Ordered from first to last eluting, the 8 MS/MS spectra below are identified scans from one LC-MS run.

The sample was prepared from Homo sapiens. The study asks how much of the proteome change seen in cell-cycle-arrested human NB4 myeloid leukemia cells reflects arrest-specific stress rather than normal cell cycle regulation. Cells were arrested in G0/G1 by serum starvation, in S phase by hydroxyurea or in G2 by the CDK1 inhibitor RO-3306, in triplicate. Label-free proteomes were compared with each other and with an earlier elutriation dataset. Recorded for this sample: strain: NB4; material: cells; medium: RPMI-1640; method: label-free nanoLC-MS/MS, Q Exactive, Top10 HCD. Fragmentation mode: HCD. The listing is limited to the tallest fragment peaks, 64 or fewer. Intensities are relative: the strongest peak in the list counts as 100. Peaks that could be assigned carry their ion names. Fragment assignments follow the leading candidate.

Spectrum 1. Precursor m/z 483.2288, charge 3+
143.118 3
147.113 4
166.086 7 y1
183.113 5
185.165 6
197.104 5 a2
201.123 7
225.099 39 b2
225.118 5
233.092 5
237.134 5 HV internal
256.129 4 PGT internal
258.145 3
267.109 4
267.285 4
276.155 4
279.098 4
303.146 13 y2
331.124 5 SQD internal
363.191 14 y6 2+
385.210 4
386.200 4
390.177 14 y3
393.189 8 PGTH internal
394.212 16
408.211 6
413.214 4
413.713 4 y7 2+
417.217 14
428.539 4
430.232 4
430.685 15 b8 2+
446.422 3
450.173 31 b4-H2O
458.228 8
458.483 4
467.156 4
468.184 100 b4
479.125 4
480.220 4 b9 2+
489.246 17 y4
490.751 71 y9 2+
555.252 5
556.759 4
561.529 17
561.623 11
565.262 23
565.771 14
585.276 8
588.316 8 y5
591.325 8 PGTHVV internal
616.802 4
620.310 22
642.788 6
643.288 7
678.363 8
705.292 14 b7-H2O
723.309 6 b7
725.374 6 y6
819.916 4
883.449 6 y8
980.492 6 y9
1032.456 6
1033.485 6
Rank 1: HSQDPGTHVVSHF
Conf.: firm, 99%
Backbone bonds with an ion: 10 of 12

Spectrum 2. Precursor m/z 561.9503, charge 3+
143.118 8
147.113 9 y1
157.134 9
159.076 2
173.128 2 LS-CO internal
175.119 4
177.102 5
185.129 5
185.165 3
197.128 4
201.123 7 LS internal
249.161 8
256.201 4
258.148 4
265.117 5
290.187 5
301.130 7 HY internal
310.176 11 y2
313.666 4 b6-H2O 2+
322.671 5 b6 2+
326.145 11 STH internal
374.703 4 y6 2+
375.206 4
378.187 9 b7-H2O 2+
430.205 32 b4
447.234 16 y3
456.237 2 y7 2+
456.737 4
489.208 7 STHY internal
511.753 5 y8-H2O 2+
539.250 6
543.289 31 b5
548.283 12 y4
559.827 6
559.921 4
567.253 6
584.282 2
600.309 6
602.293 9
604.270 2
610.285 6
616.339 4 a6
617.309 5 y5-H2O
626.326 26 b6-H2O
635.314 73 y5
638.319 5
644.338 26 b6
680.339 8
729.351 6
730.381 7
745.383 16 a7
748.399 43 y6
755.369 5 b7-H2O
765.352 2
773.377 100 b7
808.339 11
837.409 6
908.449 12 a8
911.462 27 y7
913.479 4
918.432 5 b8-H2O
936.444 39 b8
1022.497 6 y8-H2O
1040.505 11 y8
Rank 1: SRADLTEYLSTHYK
Conf.: firm, 99%
Backbone bonds with an ion: 10 of 13

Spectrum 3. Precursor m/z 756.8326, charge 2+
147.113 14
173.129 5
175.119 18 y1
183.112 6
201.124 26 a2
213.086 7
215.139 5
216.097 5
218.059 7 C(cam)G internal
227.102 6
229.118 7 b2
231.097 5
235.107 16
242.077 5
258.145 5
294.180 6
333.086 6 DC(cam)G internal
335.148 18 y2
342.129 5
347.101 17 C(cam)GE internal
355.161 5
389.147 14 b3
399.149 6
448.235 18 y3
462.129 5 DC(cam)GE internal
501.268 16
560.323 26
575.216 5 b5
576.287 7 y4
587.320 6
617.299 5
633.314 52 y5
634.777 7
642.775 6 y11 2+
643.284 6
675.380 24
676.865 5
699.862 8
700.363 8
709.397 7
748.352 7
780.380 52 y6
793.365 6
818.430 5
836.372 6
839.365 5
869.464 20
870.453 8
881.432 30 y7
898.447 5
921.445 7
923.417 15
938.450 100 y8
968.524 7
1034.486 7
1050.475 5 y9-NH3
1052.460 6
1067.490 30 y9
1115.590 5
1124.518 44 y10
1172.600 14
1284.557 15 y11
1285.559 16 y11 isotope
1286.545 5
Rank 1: LDC(cam)GEGTFGQLC(cam)R
Conf.: firm, 99%
Backbone bonds with an ion: 11 of 12

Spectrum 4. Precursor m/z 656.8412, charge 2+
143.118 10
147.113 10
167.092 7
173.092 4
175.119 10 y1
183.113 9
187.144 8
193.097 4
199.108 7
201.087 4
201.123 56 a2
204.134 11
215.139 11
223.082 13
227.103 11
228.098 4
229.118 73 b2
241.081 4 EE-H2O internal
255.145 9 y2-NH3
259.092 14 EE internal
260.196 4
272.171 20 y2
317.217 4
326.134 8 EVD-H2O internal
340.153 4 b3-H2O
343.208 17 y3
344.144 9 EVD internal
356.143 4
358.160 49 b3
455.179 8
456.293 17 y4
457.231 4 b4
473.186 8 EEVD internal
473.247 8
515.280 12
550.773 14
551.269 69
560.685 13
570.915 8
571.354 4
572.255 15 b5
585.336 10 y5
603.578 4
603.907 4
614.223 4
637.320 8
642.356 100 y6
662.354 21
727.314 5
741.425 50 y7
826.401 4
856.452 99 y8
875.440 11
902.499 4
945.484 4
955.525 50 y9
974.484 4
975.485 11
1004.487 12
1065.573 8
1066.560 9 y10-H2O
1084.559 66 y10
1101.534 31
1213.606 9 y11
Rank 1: VEEVDVGEIAPR
Conf.: firm, 99%
Backbone bonds with an ion: 11 of 11

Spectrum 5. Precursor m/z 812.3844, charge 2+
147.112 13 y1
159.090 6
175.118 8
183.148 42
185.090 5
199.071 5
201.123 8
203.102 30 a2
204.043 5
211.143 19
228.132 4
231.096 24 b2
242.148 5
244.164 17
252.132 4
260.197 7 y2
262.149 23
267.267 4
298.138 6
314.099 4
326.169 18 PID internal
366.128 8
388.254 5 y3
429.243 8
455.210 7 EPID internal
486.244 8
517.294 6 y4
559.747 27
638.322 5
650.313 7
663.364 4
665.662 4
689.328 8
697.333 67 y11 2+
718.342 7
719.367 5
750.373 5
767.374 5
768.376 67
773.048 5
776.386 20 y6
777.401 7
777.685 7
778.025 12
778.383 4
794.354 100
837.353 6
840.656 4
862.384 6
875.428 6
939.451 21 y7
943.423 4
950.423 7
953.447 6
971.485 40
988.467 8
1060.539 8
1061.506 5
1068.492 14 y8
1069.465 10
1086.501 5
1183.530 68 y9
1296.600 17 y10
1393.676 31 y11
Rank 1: TEPIDEYC(cam)VQ(deam)QLK
Conf.: good, 95%
Backbone bonds with an ion: 10 of 12

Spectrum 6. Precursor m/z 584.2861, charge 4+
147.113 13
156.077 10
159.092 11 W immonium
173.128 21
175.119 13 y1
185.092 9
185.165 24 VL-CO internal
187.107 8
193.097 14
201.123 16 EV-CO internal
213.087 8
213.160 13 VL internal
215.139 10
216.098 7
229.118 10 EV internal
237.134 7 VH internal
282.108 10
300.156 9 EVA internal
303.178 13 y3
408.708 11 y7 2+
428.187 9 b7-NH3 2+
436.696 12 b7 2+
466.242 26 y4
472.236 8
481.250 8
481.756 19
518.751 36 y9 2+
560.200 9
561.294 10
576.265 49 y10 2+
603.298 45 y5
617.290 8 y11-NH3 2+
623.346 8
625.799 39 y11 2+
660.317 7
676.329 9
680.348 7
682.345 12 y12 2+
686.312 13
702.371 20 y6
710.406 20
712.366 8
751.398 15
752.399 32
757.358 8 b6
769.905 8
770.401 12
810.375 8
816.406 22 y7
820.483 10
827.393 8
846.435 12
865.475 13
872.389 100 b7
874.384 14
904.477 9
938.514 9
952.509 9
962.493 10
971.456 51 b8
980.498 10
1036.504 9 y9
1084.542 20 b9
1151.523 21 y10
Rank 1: WDREVADVLVDGYNVHYGAR
Conf.: firm, 99%
Backbone bonds with an ion: 12 of 19

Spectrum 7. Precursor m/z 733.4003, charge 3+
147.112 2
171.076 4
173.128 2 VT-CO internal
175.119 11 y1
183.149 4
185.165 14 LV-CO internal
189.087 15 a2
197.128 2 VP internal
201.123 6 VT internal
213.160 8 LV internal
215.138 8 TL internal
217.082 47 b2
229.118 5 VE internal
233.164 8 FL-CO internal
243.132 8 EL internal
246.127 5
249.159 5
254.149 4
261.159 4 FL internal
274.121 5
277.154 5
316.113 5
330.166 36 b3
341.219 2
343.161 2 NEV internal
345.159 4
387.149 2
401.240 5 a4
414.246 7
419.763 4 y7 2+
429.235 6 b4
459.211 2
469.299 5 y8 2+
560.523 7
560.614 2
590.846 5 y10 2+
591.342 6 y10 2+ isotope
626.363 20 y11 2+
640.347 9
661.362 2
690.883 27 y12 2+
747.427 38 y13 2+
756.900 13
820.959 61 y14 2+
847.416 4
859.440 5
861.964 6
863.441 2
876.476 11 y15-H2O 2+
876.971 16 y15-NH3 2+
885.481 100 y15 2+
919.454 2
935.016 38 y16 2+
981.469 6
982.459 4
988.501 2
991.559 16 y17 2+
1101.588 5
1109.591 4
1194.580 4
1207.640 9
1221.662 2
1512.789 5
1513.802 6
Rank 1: SELVEFLEANEVPRPVTLR
Conf.: firm, 99%
Backbone bonds with an ion: 11 of 18

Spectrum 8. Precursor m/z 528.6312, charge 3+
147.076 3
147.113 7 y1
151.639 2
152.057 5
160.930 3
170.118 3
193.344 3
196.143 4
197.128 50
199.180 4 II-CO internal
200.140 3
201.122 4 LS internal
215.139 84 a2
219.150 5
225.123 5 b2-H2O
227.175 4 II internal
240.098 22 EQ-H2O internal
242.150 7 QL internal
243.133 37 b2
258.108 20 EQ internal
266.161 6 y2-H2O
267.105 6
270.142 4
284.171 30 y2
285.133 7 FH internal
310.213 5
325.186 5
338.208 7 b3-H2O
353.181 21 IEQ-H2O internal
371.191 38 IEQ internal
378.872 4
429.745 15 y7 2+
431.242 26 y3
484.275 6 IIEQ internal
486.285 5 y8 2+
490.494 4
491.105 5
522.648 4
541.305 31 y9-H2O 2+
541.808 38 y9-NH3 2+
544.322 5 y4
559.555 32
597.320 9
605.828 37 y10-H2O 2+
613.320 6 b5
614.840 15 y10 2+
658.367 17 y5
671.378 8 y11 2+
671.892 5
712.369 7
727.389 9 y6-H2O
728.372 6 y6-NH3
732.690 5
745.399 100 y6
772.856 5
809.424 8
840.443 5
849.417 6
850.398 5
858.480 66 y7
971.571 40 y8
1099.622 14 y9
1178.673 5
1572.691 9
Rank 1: EIIEQLLSNIFHK
Conf.: firm, 99%
Backbone bonds with an ion: 11 of 12